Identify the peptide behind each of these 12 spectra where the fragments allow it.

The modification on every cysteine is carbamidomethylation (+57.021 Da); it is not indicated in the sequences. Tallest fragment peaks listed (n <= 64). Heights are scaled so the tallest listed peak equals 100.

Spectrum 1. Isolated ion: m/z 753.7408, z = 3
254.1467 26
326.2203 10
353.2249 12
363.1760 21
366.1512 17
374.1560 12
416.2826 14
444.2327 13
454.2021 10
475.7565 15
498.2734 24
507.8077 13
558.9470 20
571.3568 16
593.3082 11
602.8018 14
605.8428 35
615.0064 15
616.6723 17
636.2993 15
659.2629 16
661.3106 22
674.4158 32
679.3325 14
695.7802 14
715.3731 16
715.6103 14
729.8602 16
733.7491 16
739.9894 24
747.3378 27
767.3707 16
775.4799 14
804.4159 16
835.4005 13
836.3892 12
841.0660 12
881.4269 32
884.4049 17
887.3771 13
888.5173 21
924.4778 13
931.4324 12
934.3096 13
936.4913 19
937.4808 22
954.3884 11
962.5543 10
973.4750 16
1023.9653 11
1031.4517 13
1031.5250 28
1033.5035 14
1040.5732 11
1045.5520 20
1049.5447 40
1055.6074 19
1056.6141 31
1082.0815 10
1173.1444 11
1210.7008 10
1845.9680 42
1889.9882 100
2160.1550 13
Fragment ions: 416.28 is y4, 674.42 is y6, 888.52 is y8, 1056.61 is y10, 1210.70 is y12, 605.84 is y12^2+, 2160.16 is y22, 1049.54 is b11, 936.49 is y19-NH3^2+, 254.15 is b3-H2O, 353.22 is b4-H2O, 444.23 is b9-H2O^2+, 1031.53 is b11-H2O, 593.31 is b13-H2O^2+
Proposed sequence: VATVPQHATSGPGPADVSK(+43.01)VVAK (confidence 0.35)

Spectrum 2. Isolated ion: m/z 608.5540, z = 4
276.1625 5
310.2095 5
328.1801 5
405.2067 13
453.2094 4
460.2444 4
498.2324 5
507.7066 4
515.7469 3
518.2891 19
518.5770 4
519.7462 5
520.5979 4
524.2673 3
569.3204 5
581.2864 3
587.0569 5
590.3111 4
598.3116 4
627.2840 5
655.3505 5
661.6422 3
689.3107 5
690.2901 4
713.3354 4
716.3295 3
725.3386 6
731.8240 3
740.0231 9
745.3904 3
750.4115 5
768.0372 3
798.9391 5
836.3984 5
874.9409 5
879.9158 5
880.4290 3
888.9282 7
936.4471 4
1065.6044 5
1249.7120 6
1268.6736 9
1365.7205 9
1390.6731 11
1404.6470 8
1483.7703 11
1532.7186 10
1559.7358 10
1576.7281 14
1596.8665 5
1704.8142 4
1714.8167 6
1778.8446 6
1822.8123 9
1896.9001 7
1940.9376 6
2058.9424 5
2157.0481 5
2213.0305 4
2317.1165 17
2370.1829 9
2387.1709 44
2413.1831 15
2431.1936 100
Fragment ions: 276.16 is y2, 405.21 is y3, 518.29 is y4, 655.35 is y5, 328.18 is y5^2+, 1268.67 is y12, 1365.72 is y13, 1940.94 is y18, 1390.67 is b13, 1576.73 is b15, 888.93 is b17^2+, 310.21 is b3-H2O, 836.40 is b16-H2O^2+, 879.92 is b17-H2O^2+, 2431.19 is p, 453.21 is internal-DLSH
Proposed sequence: LTLYDIAHTPGVAADLSHIETR, carrying a calcium ion in place of two protons (+37.947 Da) at an undetermined site (confidence 0.40)

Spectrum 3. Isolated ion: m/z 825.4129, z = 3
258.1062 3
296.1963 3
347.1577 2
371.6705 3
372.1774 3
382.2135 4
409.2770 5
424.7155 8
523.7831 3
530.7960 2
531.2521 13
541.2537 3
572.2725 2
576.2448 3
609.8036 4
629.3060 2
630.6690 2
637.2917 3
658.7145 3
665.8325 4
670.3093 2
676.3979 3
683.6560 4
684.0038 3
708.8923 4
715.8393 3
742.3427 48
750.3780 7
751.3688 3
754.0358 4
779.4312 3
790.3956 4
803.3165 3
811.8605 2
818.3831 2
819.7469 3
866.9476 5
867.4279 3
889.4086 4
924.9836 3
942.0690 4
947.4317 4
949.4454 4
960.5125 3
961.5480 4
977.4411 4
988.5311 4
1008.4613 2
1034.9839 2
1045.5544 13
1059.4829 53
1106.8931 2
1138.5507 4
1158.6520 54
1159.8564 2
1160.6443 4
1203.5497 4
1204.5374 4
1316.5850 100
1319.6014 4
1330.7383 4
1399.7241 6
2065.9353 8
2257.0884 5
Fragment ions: 572.27 is y5, 629.31 is y6, 742.34 is y7, 371.67 is y7^2+, 889.41 is y8, 1059.48 is y10, 1203.55 is y12, 1316.59 is y13, 2065.94 is y22, 1138.55 is y24^2+, 296.20 is b3, 409.28 is b4, 676.40 is b7, 988.53 is b11, 1045.55 is b12, 1158.65 is b13, 819.75 is p-NH3^3+, 258.11 is internal-P(+15.99)GS
Proposed sequence: VVPLP(+15.99)GPP(+15.99)GAAGLP(+15.99)GSP(+15.99)GFP(+15.99)GPQGDR (confidence 0.70)

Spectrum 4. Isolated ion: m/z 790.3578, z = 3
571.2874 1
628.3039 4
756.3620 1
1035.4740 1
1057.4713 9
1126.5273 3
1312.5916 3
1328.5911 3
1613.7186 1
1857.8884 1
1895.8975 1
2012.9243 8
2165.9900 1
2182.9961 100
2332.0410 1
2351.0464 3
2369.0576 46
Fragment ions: 571.29 is y5, 628.30 is y6, 756.36 is y7, 1057.47 is y10, 1328.59 is y13, 2012.92 is y20, 1035.47 is y21^2+, 2183.00 is y22, 1312.59 is b14, 2369.06 is p
Proposed sequence: GEP(+15.99)GPGGRP(+15.99)GFP(+15.99)GTP(+15.99)GMQGPP(+15.99)GER (confidence 0.10); else GEP(+15.99)GP(+15.99)GGRPGFP(+15.99)GTP(+15.99)GMQGPP(+15.99)GER (confidence 0.10); else GEP(+15.99)GP(+15.99)GGRP(+15.99)GFP(+15.99)GTPGMQGPP(+15.99)GER (confidence 0.10)
Positional isomers that this scan does not fully resolve.

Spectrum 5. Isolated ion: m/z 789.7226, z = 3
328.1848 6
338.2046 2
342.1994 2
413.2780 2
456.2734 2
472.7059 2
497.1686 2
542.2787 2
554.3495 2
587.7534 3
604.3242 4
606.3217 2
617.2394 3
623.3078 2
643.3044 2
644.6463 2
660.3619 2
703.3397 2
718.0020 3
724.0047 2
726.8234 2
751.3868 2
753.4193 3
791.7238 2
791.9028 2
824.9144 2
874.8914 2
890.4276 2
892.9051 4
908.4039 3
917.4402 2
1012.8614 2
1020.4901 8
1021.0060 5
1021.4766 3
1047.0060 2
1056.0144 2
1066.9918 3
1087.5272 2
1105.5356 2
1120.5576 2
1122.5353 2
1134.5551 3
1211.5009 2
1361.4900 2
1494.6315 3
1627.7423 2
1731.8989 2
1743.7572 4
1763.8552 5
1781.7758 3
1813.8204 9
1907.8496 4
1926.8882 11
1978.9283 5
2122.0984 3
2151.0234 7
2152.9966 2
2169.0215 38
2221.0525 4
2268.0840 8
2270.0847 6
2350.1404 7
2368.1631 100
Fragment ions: 604.32 is y5, 1627.74 is y14, 1813.82 is y16, 1926.89 is y17, 1020.49 is y18^2+, 2169.02 is y19, 2268.08 is y20, 1134.56 is y20^2+, 328.18 is b3, 554.35 is b5, 1763.86 is b16, 1978.93 is b18, 2221.05 is b20, 2151.02 is y19-H2O, 342.20 is internal-VEL
Proposed sequence: VVELLADIVQNSSLEDSQIEK and a calcium ion in place of two protons (+37.947 Da), position not fixed by the fragments (confidence 0.40)

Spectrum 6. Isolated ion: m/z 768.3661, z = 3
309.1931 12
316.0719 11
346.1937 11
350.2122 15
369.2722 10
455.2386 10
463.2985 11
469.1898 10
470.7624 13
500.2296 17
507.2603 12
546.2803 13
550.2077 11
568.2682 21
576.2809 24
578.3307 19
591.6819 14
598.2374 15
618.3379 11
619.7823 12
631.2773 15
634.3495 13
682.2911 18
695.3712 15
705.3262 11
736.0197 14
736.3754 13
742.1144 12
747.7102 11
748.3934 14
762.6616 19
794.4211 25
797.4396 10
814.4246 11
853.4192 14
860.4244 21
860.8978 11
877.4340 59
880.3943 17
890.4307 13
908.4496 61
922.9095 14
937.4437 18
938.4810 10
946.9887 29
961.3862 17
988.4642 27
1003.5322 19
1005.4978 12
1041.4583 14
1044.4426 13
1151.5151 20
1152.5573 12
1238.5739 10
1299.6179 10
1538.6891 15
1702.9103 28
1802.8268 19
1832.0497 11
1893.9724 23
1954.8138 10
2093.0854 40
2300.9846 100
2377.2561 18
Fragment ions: 748.39 is y6, 877.43 is y7, 1005.50 is y8, 1152.56 is y9, 350.21 is b3, 463.30 is b4, 578.33 is b5, 908.45 is b8, 1151.52 is b10, 576.28 is b10^2+, 988.46 is y8-NH3, 568.27 is y9-NH3^2+, 890.43 is b8-H2O, 705.33 is b12-NH3^2+, 1538.69 is b13-NH3
Proposed sequence: VHLLDQSDQDFQEELDLMK (confidence 0.90)
Mass error: -1.0 ppm
Explained intensity: 29%
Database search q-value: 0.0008

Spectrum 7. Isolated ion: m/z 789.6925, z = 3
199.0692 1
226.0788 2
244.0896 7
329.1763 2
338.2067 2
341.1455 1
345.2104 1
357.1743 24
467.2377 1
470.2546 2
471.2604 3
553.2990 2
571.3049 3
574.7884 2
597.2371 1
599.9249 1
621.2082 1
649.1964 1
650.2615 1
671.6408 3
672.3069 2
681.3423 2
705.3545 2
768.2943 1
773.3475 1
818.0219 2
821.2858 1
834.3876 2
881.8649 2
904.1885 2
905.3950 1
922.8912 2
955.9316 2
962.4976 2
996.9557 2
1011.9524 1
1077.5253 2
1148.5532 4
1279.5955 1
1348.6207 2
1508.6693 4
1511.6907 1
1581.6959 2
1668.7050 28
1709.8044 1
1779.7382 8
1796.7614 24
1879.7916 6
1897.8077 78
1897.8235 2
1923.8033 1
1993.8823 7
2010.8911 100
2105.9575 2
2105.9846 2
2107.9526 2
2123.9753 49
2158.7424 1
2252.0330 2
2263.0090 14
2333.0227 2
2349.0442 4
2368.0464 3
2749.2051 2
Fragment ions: 345.21 is y3, 705.35 is y6, 834.39 is y7, 962.50 is y8, 1077.53 is y9, 1148.55 is y10, 574.79 is y10^2+, 1348.62 is y12, 1508.67 is y13, 1668.71 is y14, 1796.76 is y15, 1897.81 is y16, 2010.89 is y17, 2123.98 is y18, 244.09 is b2, 357.17 is b3, 470.25 is b4, 571.30 is b5, 1779.74 is y15-NH3, 1879.79 is y16-H2O, 1993.88 is y17-NH3, 996.96 is y17-H2O^2+, 2105.96 is y18-H2O, 226.08 is b2-H2O, 553.30 is b5-H2O, 329.18 is a3
Proposed sequence: NEILTQCCAEADKESCLTPK (confidence 0.99)
Mass error: +0.2 ppm
Explained intensity: 83%
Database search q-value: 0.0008

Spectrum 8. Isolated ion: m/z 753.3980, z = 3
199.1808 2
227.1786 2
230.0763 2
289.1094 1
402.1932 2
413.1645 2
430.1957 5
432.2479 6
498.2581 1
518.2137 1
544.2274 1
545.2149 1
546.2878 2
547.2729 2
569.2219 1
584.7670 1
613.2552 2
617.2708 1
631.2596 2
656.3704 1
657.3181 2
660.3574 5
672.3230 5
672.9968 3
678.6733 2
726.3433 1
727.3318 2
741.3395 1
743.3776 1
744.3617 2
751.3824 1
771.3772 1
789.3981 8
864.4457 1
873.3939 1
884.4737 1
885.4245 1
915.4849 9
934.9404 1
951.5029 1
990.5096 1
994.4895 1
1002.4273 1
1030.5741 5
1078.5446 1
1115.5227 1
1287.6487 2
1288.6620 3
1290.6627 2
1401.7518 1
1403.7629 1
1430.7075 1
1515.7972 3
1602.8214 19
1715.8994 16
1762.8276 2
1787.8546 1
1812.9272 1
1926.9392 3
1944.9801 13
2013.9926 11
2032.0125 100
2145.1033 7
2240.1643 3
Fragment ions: 432.25 is y4, 547.27 is y5, 660.36 is y6, 789.40 is y7, 1030.57 is y9, 1288.66 is y11, 1401.75 is y12, 1515.80 is y13, 1602.82 is y14, 1715.90 is y15, 915.48 is y16^2+, 1944.98 is y17, 2032.01 is y18, 2145.10 is y19, 227.18 is b2, 656.37 is b6, 771.38 is y7-H2O, 1812.93 is y16-NH3, 1926.94 is y17-H2O, 2013.99 is y18-H2O, 199.18 is a2, 230.08 is internal-N(+0.98)N, 430.20 is internal-ISN(+0.98)N
Proposed sequence: IISN(+0.98)NLSNIEELKEIDADVK (confidence 0.90)
Mass error: +1.4 ppm
Explained intensity: 78%
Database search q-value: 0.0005

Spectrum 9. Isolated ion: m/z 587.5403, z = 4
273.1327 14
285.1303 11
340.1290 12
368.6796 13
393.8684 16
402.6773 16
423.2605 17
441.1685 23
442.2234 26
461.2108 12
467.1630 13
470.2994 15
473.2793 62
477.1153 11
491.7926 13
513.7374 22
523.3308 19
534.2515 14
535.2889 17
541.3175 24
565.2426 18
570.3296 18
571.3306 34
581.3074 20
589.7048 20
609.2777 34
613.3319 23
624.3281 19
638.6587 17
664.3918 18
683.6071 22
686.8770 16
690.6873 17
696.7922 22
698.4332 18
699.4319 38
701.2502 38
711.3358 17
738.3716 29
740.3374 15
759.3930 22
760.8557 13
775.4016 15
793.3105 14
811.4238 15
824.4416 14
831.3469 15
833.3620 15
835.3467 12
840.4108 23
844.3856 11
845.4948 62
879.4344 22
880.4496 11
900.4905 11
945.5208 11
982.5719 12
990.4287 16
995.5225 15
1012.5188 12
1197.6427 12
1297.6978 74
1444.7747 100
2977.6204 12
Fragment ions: 473.28 is y4, 570.33 is y5, 698.43 is y6, 845.49 is y7, 423.26 is y7^2+, 982.57 is y8, 541.32 is y9^2+, 1297.70 is y11, 1444.77 is y12, 441.17 is b4, 701.25 is b6-H2O
Proposed sequence: ESSHYDLAFTDVHFKPGQIR (confidence 0.90)
Mass error: -3.1 ppm
Explained intensity: 33%
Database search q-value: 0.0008

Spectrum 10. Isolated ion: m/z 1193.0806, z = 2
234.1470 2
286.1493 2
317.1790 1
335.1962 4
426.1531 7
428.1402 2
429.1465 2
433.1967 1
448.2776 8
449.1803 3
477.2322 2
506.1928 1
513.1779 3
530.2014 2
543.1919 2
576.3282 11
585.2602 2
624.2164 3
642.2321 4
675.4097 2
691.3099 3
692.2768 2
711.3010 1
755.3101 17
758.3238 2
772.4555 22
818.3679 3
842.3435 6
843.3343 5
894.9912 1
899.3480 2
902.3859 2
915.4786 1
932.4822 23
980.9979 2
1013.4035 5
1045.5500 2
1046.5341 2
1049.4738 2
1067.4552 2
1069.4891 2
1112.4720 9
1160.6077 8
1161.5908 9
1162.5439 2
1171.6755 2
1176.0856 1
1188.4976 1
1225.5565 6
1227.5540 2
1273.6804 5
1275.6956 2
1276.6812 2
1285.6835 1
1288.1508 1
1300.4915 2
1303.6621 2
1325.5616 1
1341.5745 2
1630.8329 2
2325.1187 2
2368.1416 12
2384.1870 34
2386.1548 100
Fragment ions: 234.15 is y2, 335.20 is y3, 448.28 is y4, 576.33 is y6, 675.41 is y7, 772.46 is y8, 932.48 is y9, 1160.61 is y11, 1273.68 is y12, 1630.83 is y16, 426.15 is b3, 513.18 is b4, 642.23 is b5, 755.31 is b6, 842.34 is b7, 899.35 is b8, 1013.40 is b9, 1112.47 is b10, 1225.56 is b11, 317.18 is y3-H2O, 915.48 is y9-NH3, 624.22 is b5-H2O, 691.31 is b6-CH4SO
Proposed sequence: M(+15.99)FMSELSGNVIDICPVGALTSK (confidence 0.55); else MFM(+15.99)SELSGNVIDICPVGALTSK (confidence 0.45)
Positional isomers that this scan does not fully resolve.

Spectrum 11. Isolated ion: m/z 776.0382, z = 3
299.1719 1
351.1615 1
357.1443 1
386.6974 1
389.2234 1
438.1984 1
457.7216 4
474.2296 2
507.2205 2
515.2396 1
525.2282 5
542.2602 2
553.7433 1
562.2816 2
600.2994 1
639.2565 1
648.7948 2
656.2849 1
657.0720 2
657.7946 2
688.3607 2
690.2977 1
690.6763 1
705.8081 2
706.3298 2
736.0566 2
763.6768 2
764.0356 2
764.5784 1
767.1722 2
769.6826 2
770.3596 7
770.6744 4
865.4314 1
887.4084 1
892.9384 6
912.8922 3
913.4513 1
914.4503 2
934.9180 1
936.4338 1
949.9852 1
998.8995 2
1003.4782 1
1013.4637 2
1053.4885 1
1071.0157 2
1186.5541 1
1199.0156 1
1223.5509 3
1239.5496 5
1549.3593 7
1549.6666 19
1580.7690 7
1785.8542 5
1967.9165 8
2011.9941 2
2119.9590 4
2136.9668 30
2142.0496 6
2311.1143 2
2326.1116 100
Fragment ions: 474.23 is y4, 386.70 is y7^2+, 887.41 is y8, 1580.77 is y16, 892.94 is y18^2+, 2011.99 is y20, 542.26 is b6, 1013.46 is b11, 525.23 is b6-NH3, 562.28 is b12-H2O^2+, 1003.48 is b22-NH3^2+, 770.36 is p-NH3^3+, 2326.11 is p
Proposed sequence: GEAGNIGFP(+15.99)GPKGPSGDP(+15.99)GKP(+15.99)GER (confidence 0.30)

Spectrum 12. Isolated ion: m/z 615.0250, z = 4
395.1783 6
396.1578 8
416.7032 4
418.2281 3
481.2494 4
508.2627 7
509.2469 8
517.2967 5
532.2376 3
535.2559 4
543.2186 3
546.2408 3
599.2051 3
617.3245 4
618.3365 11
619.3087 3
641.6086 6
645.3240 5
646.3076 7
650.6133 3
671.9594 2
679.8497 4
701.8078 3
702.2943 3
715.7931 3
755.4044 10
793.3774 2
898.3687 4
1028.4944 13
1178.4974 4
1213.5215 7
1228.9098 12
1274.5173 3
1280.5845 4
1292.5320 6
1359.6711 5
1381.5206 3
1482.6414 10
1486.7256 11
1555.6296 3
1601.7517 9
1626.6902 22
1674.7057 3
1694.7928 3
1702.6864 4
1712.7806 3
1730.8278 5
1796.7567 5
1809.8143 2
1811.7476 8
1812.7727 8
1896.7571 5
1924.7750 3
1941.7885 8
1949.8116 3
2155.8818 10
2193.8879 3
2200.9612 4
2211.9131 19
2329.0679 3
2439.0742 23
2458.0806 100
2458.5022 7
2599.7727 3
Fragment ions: none
Proposed sequence: not identified

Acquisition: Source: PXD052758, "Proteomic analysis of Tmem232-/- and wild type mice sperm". The biological material was derived from Mus musculus. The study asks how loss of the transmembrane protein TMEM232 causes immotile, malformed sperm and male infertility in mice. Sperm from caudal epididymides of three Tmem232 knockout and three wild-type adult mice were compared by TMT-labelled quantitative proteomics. The digest was prepared with trypsin. MS instrument: timsTOF Pro. Processing: isotope clusters collapsed and converted to charge 1; other peaks left as measured.